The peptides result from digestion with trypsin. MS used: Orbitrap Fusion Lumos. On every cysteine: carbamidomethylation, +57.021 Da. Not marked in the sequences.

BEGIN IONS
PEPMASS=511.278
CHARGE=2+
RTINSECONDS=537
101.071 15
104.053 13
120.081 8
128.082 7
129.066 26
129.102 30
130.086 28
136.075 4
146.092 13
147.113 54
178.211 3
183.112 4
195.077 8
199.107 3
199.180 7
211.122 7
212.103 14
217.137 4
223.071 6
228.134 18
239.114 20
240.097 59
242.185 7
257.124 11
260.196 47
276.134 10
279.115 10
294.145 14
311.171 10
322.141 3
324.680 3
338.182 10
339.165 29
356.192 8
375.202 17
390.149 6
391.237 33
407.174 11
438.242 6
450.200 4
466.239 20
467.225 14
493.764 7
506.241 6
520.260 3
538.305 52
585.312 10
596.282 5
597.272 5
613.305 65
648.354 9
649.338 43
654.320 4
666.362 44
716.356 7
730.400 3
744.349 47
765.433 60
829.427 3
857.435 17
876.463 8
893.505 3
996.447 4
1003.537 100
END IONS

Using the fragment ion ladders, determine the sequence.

The precursor is at m/z 511.278, its charge is 2+, and its neutral mass is 1020.541 Da.

In the y series, reading runs from the C-terminus and begins at water plus a proton (19.018):
y1 147.113: +128.095 = K
y2 260.196: +113.083 = L/I
y3 391.237: +131.041 = M
y4 538.305: +147.068 = F
y5 666.362: +128.057 = Q
y6 765.433: +99.071 = V
From the last y ion to the whole peptide (MH+): 256.12 = possibly Q + Q

Starting from a proton (1.007), the b series reads from the N-terminus:
b2 257.124: +256.117 = possibly Q + Q
b3 356.192: +99.068 = V

Reading, N- to C-terminus: <256.117>VQFMLK (unresolved stretches are given as masses). L = Leu or Ile.

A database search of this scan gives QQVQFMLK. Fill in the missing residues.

256.117 Da is QQ, whose residues add up to 256.117.
Peptide mass: 1020.543 Da (calculated).

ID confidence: confident
Peak labels: 147.113 = y(1) +K; 260.196 = y(2) +L; 391.237 = y(3) +M; 538.305 = y(4) +F; 666.362 = y(5) +Q; 765.433 = y(6) +V; 257.124 = b(2) +QQ; 356.192 = b(3) +V; 129.102 = y(1)-H2O; 130.086 = y(1)-NH3; 242.185 = y(2)-H2O; 649.338 = y(5)-NH3; 876.463 = y(7)-NH3; 239.114 = b(2)-H2O; 240.097 = b(2)-NH3; 338.182 = b(3)-H2O; 339.165 = b(3)-NH3; 466.239 = b(4)-H2O; 467.225 = b(4)-NH3; 613.305 = b(5)-H2O; 744.349 = b(6)-H2O; 857.435 = b(7)-H2O; 101.071 = a(1); 228.134 = internal QV; 276.134 = internal QF; 279.115 = internal FM; 375.202 = internal VQF; 407.174 = internal QFM; 506.241 = internal VQFM; 520.260 = internal QFML; 104.053 = immonium M; 120.081 = immonium F